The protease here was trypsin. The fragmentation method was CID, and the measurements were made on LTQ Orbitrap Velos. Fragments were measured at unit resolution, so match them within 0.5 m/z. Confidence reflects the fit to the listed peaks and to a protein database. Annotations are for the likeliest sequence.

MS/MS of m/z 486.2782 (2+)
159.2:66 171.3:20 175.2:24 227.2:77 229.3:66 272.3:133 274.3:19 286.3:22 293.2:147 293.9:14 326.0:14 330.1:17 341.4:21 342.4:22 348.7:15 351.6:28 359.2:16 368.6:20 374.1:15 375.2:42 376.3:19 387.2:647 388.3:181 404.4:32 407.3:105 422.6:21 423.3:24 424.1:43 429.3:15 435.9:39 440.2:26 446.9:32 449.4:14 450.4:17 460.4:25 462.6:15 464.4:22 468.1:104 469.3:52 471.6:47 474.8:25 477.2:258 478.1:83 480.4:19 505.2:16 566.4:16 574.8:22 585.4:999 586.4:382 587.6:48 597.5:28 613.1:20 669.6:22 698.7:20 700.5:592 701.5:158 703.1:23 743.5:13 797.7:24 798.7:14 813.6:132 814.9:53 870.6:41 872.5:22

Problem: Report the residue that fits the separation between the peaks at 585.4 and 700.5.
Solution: Gap: 115.1 | Match: aspartate (D) | Residue mass: 115.0

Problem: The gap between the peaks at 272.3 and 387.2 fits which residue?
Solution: A gap of 114.9 fits aspartate (D), residue mass 115.0.

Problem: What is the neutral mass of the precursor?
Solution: 970.542 Da, calculated as (m/z − 1.00728) × 2.

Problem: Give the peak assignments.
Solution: 175.2: y1, 274.3: y2, 585.4: y5, 293.2: y5++, 700.5: y6, 813.6: y7, 407.3: y7++, 870.6: y8, 435.9: y8++, 159.2: b2, 272.3: b3, 387.2: b4, 597.5: b6, 477.2: parent-H2O++, 388.3: b4 M+1, 586.4: y5 M+1, 701.5: y6 M+1

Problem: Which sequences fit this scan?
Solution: TGLDPLTVR
Confidence: very strong

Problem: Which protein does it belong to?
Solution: Ribonuclease P protein subunit p25-like protein (RPP25L, Q8N5L8), residues 103 to 111.

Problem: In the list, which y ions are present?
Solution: y1, y2, y5, y6, y7 and y8.